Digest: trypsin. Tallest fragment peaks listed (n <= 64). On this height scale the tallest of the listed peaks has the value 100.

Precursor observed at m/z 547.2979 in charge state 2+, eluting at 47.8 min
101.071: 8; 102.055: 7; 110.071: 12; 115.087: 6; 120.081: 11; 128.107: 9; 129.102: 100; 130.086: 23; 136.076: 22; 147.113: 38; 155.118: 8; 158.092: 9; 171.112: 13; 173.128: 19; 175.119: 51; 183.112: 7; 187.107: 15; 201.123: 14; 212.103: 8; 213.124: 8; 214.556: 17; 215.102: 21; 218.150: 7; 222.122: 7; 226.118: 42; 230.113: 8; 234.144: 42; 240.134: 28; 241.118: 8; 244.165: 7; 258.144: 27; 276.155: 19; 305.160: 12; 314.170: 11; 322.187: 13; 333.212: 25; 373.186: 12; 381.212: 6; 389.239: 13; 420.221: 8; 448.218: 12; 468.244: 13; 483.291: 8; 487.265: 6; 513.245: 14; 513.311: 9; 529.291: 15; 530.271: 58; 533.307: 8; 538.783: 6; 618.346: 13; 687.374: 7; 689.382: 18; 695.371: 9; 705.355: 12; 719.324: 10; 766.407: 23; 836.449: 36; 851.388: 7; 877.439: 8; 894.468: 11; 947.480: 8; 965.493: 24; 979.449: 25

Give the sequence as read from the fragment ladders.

Precursor m/z = 547.2979, charge = 2+, neutral mass = 1092.581 Da.

y ladder from the C-terminus, baseline water + proton = 19.018:
y1 147.113: +128.095 = K
y2 276.155: +129.042 = E
y3 389.239: +113.084 = L/I
y? 618.346: +229.107 = maybe Q + T; order not shown
y? 689.382: +71.036 = A
y? 836.449: +147.067 = F
y? 965.493: +129.044 = E
Gap between the last y ion and the whole peptide (MH+): 128.10 = K

The b ions, taken from the N-terminus, build up from a proton (1.007):
b2 258.144: +257.137 = maybe E + K, or R + T; order not shown
b? 705.355: +447.211 = unidentified residues
b? 947.480: +242.125 = maybe E + L/I, or K + N; order not shown
What remains between the final b ion and the whole peptide (MH+, less water)? 128.10 = K

Reading, N- to C-terminus: KEFA[229.107 Da]LEK (unresolved stretches are given as masses). L stands for leucine or isoleucine, which have the same mass.

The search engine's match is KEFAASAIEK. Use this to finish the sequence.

229.107 Da is ASA, whose residues add up to 229.106.
The whole peptide comes to 1092.582 Da, against 1092.581 measured.

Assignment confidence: 99%
Assignments:
102.06: immonium E
120.08: immonium F
129.10: y1-H2O
130.09: y1-NH3
147.11: y1
212.10: internal AAS-H2O
230.11: internal AAS
240.13: b2-H2O
241.12: b2-NH3
258.14: b2
276.16: y2
314.17: internal AIE
389.24: y3
538.78: precursor-NH3^2+
618.35: y6
689.38: y7
705.36: b7
836.45: y8
947.48: b9
965.49: y9